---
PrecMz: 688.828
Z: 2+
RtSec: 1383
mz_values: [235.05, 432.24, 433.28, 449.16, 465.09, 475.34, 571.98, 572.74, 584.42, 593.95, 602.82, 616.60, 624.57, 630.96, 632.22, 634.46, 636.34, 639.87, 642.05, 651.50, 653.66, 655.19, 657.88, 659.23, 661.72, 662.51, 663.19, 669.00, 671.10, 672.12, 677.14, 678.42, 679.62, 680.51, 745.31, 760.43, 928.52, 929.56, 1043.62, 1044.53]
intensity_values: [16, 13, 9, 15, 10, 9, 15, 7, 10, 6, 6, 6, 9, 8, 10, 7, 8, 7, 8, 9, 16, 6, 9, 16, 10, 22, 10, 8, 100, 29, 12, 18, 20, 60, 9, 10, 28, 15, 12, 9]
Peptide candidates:
1. AM[+31.9898]VDPAQTVEQR 90%
PTMs: dioxidation on M2; Molecular formula: C55H93N17O22S; Monoisotopic mass: 1375.6402 Da; Matched intensity: 25%; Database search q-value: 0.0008; Protein match: Carnitine O-palmitoyltransferase 1, liver isoform (CPT1A, P50416); Precursor neutral mass: 1375.641 Da; Stretches of unproven order: A1-M2, P5-A6, T8-V9, E10-R12
Peaks accounted for:
432.24 y3
632.22 y5
760.43 y6
928.52 y8
1043.62 y9
571.98 y10²⁺
235.05 b2
449.16 b4
745.31 b7
929.56 y8 iso1
1044.53 y9 iso1

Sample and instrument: Experimental condition: organism: Homo sapiens; material: carotid artery tissue extracellular vesicles. Protein cleavage by trypsin. The measurements used Orbitrap Fusion Lumos as the mass spectrometer and CID for fragmentation. Low-resolution MS/MS; allow 0.5 m/z on fragment masses.